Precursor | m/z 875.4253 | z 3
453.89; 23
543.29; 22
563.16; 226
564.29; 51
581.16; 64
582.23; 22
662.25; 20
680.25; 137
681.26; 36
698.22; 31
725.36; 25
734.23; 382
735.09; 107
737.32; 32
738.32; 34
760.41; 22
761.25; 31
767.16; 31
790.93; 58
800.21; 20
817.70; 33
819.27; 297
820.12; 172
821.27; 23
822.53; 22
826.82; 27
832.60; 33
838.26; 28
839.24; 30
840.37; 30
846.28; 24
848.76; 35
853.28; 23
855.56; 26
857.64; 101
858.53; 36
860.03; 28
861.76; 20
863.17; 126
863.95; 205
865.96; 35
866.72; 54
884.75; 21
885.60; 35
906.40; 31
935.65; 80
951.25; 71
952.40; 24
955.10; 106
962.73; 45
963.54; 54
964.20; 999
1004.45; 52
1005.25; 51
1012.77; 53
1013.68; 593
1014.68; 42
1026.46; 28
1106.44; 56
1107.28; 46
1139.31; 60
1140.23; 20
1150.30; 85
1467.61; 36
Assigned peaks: y12 (1467.61); y12^2 (734.23); y13^2 +I (790.93); y14^2 +G (819.27); y16^2 +TM (935.65); y17^2 +G (964.20); y18^2 +V (1013.68); y20^2 +SW (1150.30); b6 (698.22); y17-H2O^2 (955.10); b6-H2O (680.25); b7-H2O (737.32); b10-H2O (1026.46); b6-H2O iso1 (681.26)
Match: EPVSWVGTMGIPTDELPHEVC[+57.0215]HK[+6.0201] (0.90)
Precursor error: +1.3 ppm
Explained intensity: 54%
Bonds covered: 7 of 22
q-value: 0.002
From protein: Trehalose synthase complex regulatory subunit TPS3 (TPS3, P38426)
Taxon: Saccharomyces cerevisiae
Observed mass: 2623.254 Da
Order taken from the database: E1-V3, S4-W5, T8-M9, P12-K23

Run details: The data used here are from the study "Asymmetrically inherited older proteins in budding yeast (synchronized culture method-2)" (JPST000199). Derived from Saccharomyces cerevisiae. Proteolysis: trypsin. The mass spectrometer was LTQ Orbitrap. MS2 resolution: low (0.5 m/z tolerance).